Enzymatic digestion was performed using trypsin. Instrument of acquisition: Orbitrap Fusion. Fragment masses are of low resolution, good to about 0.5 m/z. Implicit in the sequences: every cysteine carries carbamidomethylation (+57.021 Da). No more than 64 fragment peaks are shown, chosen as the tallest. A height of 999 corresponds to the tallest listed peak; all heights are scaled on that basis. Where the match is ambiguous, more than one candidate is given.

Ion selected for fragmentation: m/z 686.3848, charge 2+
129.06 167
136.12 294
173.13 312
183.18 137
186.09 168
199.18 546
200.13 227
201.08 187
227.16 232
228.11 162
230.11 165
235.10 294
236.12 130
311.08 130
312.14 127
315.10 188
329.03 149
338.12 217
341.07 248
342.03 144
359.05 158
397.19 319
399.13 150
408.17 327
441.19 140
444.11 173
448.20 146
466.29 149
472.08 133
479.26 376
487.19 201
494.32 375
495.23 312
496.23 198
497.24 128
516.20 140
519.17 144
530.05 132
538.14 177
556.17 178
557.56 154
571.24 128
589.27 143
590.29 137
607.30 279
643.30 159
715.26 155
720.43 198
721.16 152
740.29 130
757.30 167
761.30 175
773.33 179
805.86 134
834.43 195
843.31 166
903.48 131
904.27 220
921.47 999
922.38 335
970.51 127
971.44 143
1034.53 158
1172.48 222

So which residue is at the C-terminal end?
That is lysine (K).

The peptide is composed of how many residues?
Number of residues: 13.

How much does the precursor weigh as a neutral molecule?
From (m/z − 1.00728) × 2 we get 1370.755 Da.

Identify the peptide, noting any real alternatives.
[-17.0265]-QILISNLQAGGFK [99%]

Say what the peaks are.
y1-H2O	129.06
b3	338.12
y4	408.17
y5	479.26
y6	607.30
y7	720.43
y8	834.43
y9-H2O	903.48
y9	921.47
y9 13C	922.38
y10	1034.53

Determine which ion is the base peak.
What appears at m/z 921.47 is y9, namely the last 9 residues (SNLQAGGFK), charge 1+.

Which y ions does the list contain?
y4, y5, y6, y7, y8, y9 and y10.

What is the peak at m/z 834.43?
m/z 834.43 corresponds to y8, i.e. the last 8 residues (NLQAGGFK), charge 1+.

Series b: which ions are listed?
b3.